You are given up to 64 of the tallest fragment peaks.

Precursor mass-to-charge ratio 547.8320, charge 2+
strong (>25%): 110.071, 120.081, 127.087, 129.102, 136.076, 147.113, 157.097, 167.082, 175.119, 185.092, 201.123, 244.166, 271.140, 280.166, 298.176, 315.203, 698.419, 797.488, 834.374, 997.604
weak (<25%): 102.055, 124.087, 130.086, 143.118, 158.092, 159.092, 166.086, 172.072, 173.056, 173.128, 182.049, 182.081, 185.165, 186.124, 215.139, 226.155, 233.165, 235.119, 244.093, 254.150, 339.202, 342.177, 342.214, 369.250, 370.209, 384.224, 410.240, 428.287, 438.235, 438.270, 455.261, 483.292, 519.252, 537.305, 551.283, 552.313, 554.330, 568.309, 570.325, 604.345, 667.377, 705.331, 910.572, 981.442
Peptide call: PSLVGNVLAPK
ID confidence: 99%
Other candidates: -
Mods: none
Chemical formula: C50H87N13O14
Calculated monoisotopic mass: 1093.6495 Da
Precursor mass error: -0.1 ppm
Bonds covered: 9 of 10
Residues the ladder does not order: G5-N6
Assignments:
129.102,y(1)-18
130.086,y(1)-17
147.113,y(1)
157.097,a(2)
167.082,b(2)-18
172.072,internal GN
173.128,internal SL-28
185.092,b(2)
201.123,internal SL
226.155,y(2)-18
244.166,y(2)
271.140,internal VGN
280.166,b(3)-18
298.176,b(3)
315.203,y(3)
370.209,internal VGNV
384.224,internal LVGN
428.287,y(4)
551.283,b(6)-17
568.309,b(6)
667.377,b(7)
698.419,y(7)
797.488,y(8)
910.572,y(9)
997.604,y(10)

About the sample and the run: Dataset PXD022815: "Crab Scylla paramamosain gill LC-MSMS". Taxon: Scylla paramamosain. Enzyme used for proteolysis: trypsin. Recorded with HCD fragmentation (instrument: Orbitrap Fusion Lumos).